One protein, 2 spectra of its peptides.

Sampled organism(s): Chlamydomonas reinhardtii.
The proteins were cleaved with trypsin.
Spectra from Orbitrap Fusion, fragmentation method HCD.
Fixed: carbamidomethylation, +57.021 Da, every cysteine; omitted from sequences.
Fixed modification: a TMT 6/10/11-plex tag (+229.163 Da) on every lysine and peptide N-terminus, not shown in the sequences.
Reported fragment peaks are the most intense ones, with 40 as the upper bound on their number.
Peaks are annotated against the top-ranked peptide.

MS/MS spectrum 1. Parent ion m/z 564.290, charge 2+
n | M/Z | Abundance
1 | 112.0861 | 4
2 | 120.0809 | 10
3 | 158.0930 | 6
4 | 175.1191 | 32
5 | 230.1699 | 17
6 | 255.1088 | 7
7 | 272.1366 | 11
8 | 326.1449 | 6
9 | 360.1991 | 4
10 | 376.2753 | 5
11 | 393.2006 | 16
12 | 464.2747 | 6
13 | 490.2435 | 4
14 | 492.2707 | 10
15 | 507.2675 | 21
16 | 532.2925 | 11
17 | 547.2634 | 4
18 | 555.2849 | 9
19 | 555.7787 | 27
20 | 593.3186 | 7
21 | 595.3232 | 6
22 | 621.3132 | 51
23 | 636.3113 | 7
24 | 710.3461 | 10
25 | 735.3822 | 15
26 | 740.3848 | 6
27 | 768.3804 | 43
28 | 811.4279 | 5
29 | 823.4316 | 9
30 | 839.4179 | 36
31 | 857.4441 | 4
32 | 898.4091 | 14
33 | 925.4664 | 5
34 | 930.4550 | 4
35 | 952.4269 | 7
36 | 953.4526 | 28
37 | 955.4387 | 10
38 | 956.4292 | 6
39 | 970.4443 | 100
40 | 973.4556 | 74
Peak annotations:
y1	175.1191
y3	360.1991
y4	507.2675
y5	636.3113
y6	735.3822
b1	393.2006
b2	492.2707
b3	621.3132
b4	768.3804
b5	839.4179
b6	953.4526
y1-NH3	158.0930
y2-NH3	272.1366
y4-NH3	490.2435
a2	464.2747
a3	593.3186
a4	740.3848
a5	811.4279
a6	925.4664
prec-H2O++	555.2849
prec-NH3++	555.7787
imm. R-NH3	112.0861
imm. F	120.0809
whole tag	230.1699
Peptide: M(diox)VEFANR
Match confidence: 0.90

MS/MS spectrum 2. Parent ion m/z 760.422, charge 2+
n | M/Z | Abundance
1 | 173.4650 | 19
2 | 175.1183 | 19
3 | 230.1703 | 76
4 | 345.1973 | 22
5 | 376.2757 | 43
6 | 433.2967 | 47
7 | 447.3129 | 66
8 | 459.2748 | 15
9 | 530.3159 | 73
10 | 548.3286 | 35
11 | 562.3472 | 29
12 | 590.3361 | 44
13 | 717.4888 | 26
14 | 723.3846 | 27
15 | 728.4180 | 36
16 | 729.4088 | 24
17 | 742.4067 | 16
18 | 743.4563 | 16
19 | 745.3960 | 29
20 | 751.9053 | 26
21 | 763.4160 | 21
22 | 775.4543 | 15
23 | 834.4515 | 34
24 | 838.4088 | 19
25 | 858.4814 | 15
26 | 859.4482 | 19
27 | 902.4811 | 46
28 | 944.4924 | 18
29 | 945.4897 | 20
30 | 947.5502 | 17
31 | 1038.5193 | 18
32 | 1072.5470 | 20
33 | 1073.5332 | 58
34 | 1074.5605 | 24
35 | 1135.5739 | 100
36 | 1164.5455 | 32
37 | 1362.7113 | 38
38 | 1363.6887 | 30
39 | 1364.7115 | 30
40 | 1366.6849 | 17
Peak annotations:
y1	376.2757
y2	447.3129
y3	562.3472
y5	775.4543
b1	345.1973
b5	745.3960
b6	859.4482
b8	1073.5332
y7-NH3	944.4924
prec-NH3++	751.9053
whole tag	230.1703
y7-NH3 isotope	945.4897
Peptide: DTLADNVN(deam)AK
Match confidence: 0.99

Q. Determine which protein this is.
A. Plasma membrane ATPase (PMA2, Q93Z22).

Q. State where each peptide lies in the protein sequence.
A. DTLADNVNAK (456-465), MVEFANR (466-472).

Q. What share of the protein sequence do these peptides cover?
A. 2%, that is 17 of 1081 residues.